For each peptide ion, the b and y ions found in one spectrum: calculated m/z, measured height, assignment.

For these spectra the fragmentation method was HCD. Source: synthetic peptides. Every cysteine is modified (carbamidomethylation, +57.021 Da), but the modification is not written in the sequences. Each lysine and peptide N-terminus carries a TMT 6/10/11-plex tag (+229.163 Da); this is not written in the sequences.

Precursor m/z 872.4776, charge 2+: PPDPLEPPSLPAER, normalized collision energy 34
175.119 12 y1
327.223 2 b1
472.251 6 y4
539.303 100 b3
585.336 1 y5
749.440 4 b5
769.420 1 y7
866.473 44 y8
878.482 22 b6
995.516 1 y9
1159.620 1 b9
1205.652 48 y11
1272.704 2 b10
1417.732 3 y13

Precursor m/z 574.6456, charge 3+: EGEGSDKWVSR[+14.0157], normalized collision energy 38
189.135 79 y1
276.167 9 y2
359.213 27 b1
375.235 5 y3
416.234 8 b2
459.790 100 y5^2
517.303 8 y6^2
545.277 22 b3
560.819 4 y7^2
561.314 13 y4
581.311 73 b7^2
589.330 31 y8^2
602.298 8 b4
653.851 5 y9^2
674.351 50 b8^2
682.362 38 y10^2
689.330 5 b5
723.885 31 b9^2
767.401 26 b10^2
804.357 52 b6

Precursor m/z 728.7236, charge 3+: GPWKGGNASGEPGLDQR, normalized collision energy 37
175.119 10 y1
287.192 7 b1
303.178 100 y2
343.185 1 y6^2
418.204 1 y3
464.294 5 b4^2
492.805 2 b5^2
521.316 2 b6^2
570.324 2 b3
578.337 8 b7^2
588.310 1 y5
613.856 6 b8^2
657.372 5 b9^2
685.363 19 y6
685.883 6 b10^2
750.404 27 b11^2
798.930 1 b12^2
807.924 1 y14^2
827.441 5 b13^2
871.427 3 y8
883.983 1 b14^2
941.497 14 b15^2
949.490 2 y16^2
958.459 2 y9
1005.526 2 b16^2
1029.496 1 y10
1257.582 2 y13

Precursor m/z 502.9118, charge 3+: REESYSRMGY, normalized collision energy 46
182.081 62 y1
193.639 29 b1^2
239.103 28 y2
258.161 13 b2^2
322.682 30 b3^2
366.198 22 b4^2
370.143 7 y3
386.271 9 b1
447.730 19 b5^2
491.246 24 b6^2
515.314 8 b2
526.244 12 y4
613.276 100 y5
644.357 15 b3
731.389 10 b4
776.340 35 y6
863.372 34 y7
894.452 6 b5
981.484 24 b6
992.414 15 y8

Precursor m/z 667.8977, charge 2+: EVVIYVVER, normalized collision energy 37
175.119 77 y1
304.162 8 y2
359.213 43 b1
403.230 8 y3
458.281 48 b2
502.298 7 y4
557.350 67 b3
665.362 17 y5
670.434 100 b4
778.446 24 y6
833.497 84 b5
877.514 34 y7
932.565 46 b6
976.583 46 y8
1031.634 14 b7
1160.676 15 b8

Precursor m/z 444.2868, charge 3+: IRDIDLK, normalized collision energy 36
245.184 1 y2^2
250.181 11 b2^2
307.695 56 b3^2
343.254 8 b1
364.237 4 b4^2
376.276 60 y1
421.750 100 b5^2
478.292 5 b6^2
489.360 73 y2
494.803 3 y6^2
499.355 3 b2
604.387 28 y3
614.382 8 b3
717.471 8 y4
727.466 3 b4
832.498 4 y5
842.493 11 b5
955.577 2 b6

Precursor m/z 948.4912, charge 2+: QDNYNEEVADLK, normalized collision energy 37
358.229 29 b1
376.276 46 y1
473.256 65 b2
489.360 100 y2
587.299 28 b3
604.387 18 y3
675.424 21 y4
750.362 14 b4
774.492 12 y5
864.405 14 b5
903.535 7 y6
993.448 14 b6
1032.578 3 y7
1122.490 17 b7
1146.620 4 y8
1221.558 7 b8
1292.596 3 b9
1309.684 2 y9
1407.623 11 b10
1423.727 2 y10
1538.754 1 y11

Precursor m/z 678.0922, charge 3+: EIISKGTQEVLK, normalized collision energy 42
359.213 100 b1
376.276 72 y1
472.297 59 b2
489.360 43 y2
515.339 10 b5^2
543.850 8 b6^2
585.381 31 b3
588.428 23 y3
594.374 8 b7^2
658.403 16 b8^2
672.413 19 b4
680.932 6 y8^2
717.471 15 y4
722.924 48 b9^2
724.448 13 y9^2
772.458 14 b10^2
780.990 9 y10^2
829.000 6 b11^2
837.532 8 y11^2
845.529 9 y5
946.577 5 y6
1003.599 16 y7
1360.856 1 y8
1444.841 2 b9

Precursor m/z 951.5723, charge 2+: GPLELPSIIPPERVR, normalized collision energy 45
175.119 24 y1
274.187 12 y2
287.192 49 b1
384.244 13 b2
430.288 8 y3
497.328 38 b3
626.371 100 b4
656.384 2 y5
739.455 28 b5
753.437 11 y6
836.508 4 b6
923.540 15 b7
1036.624 5 b8
1149.708 3 b9
1163.690 7 y10
1276.774 3 y11

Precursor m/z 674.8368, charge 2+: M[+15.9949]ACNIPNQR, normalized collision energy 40
175.119 100 y1
303.178 11 y2
417.220 10 y3
514.273 58 y4
627.357 14 y5
722.316 18 b4
741.400 22 y6
835.400 7 b5
901.431 24 y7
972.468 45 y8

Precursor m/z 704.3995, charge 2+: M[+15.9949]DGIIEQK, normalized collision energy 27
376.276 33 y1
377.206 33 b1
492.233 100 b2
504.334 58 y2
633.377 42 y3
662.338 17 b4
746.461 33 y4
775.422 17 b5
904.465 17 b6
916.567 83 y6
1031.593 25 y7

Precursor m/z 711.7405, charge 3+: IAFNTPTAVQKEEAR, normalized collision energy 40
175.119 57 y1
188.103 6 y3^2
246.156 78 y2
343.254 90 b1
375.199 22 y3
414.291 100 b2
431.253 3 y5^2
495.283 4 y6^2
504.241 10 y4
544.817 4 y7^2
561.360 66 b3
580.335 7 y8^2
630.859 3 y9^2
675.403 85 b4
679.385 31 y10^2
729.909 7 y11^2
776.450 44 b5
786.931 6 y12^2
860.465 6 y13^2
861.499 10 y5
880.011 3 b12^2
895.984 9 y14^2
944.533 4 b13^2
974.551 7 b7
980.051 6 b14^2
989.558 25 y6
1045.588 6 b8
1088.626 10 y7
1144.656 4 b9
1159.663 10 y8
1260.711 9 y9
1272.715 1 b10
1357.764 37 y10
1458.811 3 y11
1572.854 4 y12